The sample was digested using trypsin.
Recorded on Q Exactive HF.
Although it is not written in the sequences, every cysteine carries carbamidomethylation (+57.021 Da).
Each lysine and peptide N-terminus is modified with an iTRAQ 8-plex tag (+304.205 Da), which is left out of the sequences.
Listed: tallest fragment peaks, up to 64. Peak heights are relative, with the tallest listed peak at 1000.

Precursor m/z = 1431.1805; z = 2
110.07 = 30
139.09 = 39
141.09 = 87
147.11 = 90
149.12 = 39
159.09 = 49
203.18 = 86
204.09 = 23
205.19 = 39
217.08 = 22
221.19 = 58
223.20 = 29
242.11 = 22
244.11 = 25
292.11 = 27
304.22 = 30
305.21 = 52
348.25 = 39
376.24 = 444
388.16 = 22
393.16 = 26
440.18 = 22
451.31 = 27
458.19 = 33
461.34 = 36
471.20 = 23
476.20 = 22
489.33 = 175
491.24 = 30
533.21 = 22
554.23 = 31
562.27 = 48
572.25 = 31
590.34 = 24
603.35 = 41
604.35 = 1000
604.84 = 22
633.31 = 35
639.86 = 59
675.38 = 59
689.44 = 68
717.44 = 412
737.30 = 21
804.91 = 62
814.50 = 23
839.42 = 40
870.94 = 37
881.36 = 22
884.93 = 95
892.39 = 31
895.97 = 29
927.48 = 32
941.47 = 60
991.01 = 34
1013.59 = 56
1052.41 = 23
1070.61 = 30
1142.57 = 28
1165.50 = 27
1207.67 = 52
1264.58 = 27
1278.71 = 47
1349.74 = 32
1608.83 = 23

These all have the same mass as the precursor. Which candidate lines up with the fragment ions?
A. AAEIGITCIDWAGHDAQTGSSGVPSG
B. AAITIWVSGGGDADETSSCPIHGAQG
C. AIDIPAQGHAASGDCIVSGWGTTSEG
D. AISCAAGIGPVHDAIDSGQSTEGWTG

Choose C, AIDIPAQGHAASGDCIVSGWGTTSEG. Matched ions (b and y): 1 for A, 1 for B, 19 for C and 3 for D.

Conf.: 0.99
Annotated peaks: 110.07 -> imm H, 159.09 -> imm W, 217.08 -> SE internal, 244.11 -> GW internal, 292.11 -> y3, 348.25 -> a1, 376.24 -> b1, 388.16 -> SGWG internal, 393.16 -> y4, 461.34 -> a2, 476.20 -> y5-H2O, 489.33 -> b2, 491.24 -> PAQGH internal, 533.21 -> y6-H2O, 562.27 -> PAQGHA internal, 604.35 -> b3, 689.44 -> a4, 717.44 -> b4, 737.30 -> y7, 804.91 -> b14++, 814.50 -> b5, 881.36 -> y9, 884.93 -> b15++, 941.47 -> b16++, 991.01 -> b17++, 1013.59 -> b7, 1070.61 -> b8, 1207.67 -> b9, 1278.71 -> b10, 1349.74 -> b11, 1608.83 -> b14